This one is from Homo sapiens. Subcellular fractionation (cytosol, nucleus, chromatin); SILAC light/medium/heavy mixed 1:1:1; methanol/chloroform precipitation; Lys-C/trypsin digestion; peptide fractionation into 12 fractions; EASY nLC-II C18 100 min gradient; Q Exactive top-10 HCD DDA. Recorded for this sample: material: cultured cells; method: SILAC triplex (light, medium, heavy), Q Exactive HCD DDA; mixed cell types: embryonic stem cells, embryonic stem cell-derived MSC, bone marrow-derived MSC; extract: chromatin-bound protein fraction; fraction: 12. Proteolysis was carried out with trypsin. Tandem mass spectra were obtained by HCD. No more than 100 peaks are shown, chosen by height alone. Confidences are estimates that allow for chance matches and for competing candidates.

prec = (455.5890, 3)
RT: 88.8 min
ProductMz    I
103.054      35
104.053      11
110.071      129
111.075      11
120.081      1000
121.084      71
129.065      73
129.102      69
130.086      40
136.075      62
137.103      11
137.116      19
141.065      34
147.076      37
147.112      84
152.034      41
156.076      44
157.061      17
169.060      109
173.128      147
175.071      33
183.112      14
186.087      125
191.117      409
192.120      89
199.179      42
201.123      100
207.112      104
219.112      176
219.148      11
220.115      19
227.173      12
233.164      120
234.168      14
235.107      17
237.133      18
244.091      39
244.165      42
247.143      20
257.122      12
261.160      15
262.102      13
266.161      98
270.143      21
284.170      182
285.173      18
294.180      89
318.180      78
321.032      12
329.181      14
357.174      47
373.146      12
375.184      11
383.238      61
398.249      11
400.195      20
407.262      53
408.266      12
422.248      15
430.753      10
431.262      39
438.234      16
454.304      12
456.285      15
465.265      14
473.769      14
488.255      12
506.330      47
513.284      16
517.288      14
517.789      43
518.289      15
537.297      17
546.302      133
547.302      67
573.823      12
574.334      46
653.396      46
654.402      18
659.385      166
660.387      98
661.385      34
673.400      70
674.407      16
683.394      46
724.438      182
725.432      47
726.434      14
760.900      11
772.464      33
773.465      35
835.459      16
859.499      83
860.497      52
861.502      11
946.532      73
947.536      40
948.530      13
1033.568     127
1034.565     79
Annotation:
- imm(H), 110.071
- imm(H) isotope, 111.075
- imm(F), 120.081
- imm(F) isotope, 121.084
- y(1)-H2O, 129.102
- y(1)-NH3, 130.086
- imm(Y), 136.075
- int(SS-CO), 147.076
- y(1), 147.112
- int(SS-H2O), 157.061
- int(IS-CO), 173.128
- int(SS), 175.071
- int(IS-H2O), 183.112
- a(2), 191.117
- a(2) isotope, 192.120
- int(IL-CO), 199.179
- int(IS), 201.123
- b(2), 219.112
- b(2) isotope, 220.115
- int(IL), 227.173
- int(FI-CO), 233.164
- int(FI-CO) isotope, 234.168
- int(VH), 237.133
- int(SSS-H2O), 244.091
- int(FI), 261.160
- int(SSS), 262.102
- y(2)-H2O, 266.161
- y(2), 284.170
- y(2) isotope, 285.173
- int(ISSS), 375.184
- y(3), 383.238
- int(YVH), 400.195
- y(8)++, 473.769
- int(LYVH), 513.284
- y(9)++, 517.288
- y(4), 546.302
- y(4) isotope, 547.302
- y(10)++, 573.823
- y(5), 659.385
- y(5) isotope, 660.387
- y(5) 2nd isotope, 661.385
- y(6), 772.464
- y(7), 859.499
- y(7) isotope, 860.497
- y(7) 2nd isotope, 861.502
- y(8), 946.532
- y(8) isotope, 947.536
- y(9), 1033.568
- y(9) isotope, 1034.565
Rank 1: AFISSSILYVHK
Estimated confidence: 0.99
Alternative assignments: none
Molecular formula: C65H101N15O17
Error: -3.5 ppm
Explained intensity: 69%
Species: Homo sapiens
Observed mass: 1363.745 Da